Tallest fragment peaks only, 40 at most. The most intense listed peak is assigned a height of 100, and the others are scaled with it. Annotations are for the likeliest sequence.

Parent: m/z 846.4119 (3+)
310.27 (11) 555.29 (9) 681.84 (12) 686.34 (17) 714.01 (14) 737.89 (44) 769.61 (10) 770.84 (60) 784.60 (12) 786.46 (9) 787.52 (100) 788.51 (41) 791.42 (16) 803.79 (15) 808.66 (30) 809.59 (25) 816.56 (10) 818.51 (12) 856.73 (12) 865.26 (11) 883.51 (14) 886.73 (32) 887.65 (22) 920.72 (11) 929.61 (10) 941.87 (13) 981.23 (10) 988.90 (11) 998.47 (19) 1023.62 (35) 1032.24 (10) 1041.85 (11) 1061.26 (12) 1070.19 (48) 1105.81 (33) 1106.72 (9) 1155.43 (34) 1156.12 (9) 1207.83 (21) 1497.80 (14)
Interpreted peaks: 555.29 y4, 686.34 y5, 787.52 y6, 886.73 y7, 1023.62 y8, 808.66 y13(2+), 865.26 y14(2+), 929.61 y15(2+), 1041.85 y17(2+), 1070.19 y18(2+), 714.01 y18(3+), 1105.81 y19(2+), 1155.43 y20(2+), 770.84 y20(3+), 803.79 y21(3+), 769.61 y6-18, 920.72 y15-18(2+), 1061.26 y18-18(2+), 310.27 b3-18, 791.42 b8-18, 788.51 y6 iso1, 887.65 y7 iso1
First choice: EVVAGSHELGQDYEHVTMLQER[Label:13C(6)15N(4)] - 0.99
Modified residues: a heavy SILAC label on R22; Theoretical neutral mass: 2536.1892 Da; Error: +9.7 ppm

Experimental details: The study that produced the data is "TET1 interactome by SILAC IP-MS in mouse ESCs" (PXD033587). Sample: Mus musculus. Experimental condition: material: embryonic stem cells; silac mix: empty vector IP (light) vs Tet1 FLAG IP (heavy). Cleavage enzyme: trypsin. For these measurements the instrument was LTQ Orbitrap Velos and fragmentation was done by CID. Fragment tolerance: 0.5 m/z.